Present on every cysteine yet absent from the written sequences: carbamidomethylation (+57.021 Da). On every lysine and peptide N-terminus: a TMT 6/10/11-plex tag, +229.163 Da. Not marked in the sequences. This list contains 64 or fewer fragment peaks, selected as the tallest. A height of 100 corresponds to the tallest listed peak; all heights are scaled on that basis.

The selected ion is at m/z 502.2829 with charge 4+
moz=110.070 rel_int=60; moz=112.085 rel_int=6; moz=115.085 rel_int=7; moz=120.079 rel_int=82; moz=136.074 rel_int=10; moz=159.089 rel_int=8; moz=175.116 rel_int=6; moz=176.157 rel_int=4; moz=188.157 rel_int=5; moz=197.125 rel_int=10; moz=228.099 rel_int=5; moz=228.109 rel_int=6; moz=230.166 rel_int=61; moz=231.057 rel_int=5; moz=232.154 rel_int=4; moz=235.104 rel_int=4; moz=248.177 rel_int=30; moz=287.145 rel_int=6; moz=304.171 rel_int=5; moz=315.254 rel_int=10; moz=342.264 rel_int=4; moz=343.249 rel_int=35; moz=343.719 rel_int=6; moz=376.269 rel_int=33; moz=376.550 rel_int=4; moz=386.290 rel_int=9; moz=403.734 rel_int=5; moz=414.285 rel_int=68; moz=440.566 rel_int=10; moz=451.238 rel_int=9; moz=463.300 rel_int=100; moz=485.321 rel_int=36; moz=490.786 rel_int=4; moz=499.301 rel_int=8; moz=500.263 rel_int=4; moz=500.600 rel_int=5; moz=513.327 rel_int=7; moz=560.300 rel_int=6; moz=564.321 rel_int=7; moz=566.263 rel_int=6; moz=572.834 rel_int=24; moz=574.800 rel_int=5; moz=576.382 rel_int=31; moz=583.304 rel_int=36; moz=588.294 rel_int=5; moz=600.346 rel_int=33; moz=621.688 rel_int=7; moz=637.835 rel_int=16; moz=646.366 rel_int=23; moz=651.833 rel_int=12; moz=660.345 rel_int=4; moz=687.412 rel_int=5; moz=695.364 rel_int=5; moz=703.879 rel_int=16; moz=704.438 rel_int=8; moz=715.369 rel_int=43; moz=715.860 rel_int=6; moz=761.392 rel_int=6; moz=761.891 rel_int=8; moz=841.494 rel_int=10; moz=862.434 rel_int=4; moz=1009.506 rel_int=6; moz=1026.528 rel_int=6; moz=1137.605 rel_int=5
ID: LAAN[Deamidated]DFFRHQLSK [high, 90%]
Monoisotopic mass: 2005.1151 Da
Error: -6.3 ppm
Explained intensity: 82%
Bond coverage: 12 of 12
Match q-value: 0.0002
Source protein: Mitochondrial glutamate carrier 1 (Slc25a22, Q9D6M3)
Neutral mass: 2005.102 Da
Order not shown by the fragments: none
Peaks accounted for: y2+ 463.30, F immonium 120.08, b2+ 414.29, intact tag 230.17, H immonium 110.07, b5+ 715.37, b3+ 485.32, b8++ 583.30, b1+ 343.25, y1+ 376.27, b4+ 600.35, y3+ 576.38, y7++ 572.83, y8++ 646.37, y9++ 703.88, b9++ 651.83, y5+ 841.49, a1+ 315.25, a2+ 386.29, FFR internal 451.24, y10++ iso1 761.89, y4+ 704.44, y6++ 499.30, y7-NH3++ 564.32, b10++ 715.86, DFFR internal 566.26, R-NH3 immonium 112.09, y4-H2O++ 343.72, y10++ 761.39, b7+ 1009.51, FFRH internal 588.29, y4-NH3+ 687.41, FR internal 304.17, y9-NH3++ 695.36, N[Deamidated]D internal 231.06, y6-NH3++ 490.79, b6+ 862.43, y2++ 232.15

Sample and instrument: The sample originates from Mus musculus. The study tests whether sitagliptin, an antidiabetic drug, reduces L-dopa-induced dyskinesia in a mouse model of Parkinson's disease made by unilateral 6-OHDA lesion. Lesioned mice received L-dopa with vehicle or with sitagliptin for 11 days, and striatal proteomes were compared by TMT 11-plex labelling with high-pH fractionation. Conditions of this sample: run type: fraction series; material: striatum; mixed conditions: vehicle + L-dopa and sitagliptin + L-dopa; fraction: fraction 03. Digestion was done with trypsin. MS/MS on Orbitrap Exploris 240, fragmentation by HCD.